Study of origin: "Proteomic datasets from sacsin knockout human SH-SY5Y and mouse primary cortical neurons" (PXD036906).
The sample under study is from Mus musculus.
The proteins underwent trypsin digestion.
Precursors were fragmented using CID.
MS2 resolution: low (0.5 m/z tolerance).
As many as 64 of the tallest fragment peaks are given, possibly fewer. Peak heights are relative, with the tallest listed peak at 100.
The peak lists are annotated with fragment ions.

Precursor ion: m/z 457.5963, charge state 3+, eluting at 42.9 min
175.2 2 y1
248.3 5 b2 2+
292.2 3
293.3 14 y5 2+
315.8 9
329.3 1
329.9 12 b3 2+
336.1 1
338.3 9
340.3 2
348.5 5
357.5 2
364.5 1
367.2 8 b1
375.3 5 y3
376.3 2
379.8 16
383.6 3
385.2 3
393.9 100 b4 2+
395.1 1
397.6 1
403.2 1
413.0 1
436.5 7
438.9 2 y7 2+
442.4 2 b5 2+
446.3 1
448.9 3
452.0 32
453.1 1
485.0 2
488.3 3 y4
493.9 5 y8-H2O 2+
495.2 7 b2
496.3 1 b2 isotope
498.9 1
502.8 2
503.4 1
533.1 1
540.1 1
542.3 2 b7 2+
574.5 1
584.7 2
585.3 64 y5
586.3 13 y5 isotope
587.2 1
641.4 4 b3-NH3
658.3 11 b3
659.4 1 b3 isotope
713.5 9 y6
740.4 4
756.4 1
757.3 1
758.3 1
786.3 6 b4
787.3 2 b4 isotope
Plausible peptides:
1. [+229.1629]-HQYQPLSLR, probability 0.99
Mods: a TMT 6/10/11-plex tag on the N-terminus; Chemical formula: C59[13C]4H100N17[15N]O16; Matched intensity: 69%; Cleavages seen: 8 of 8; Measured neutral mass: 1369.767 Da; Residues whose order the peaks leave open: none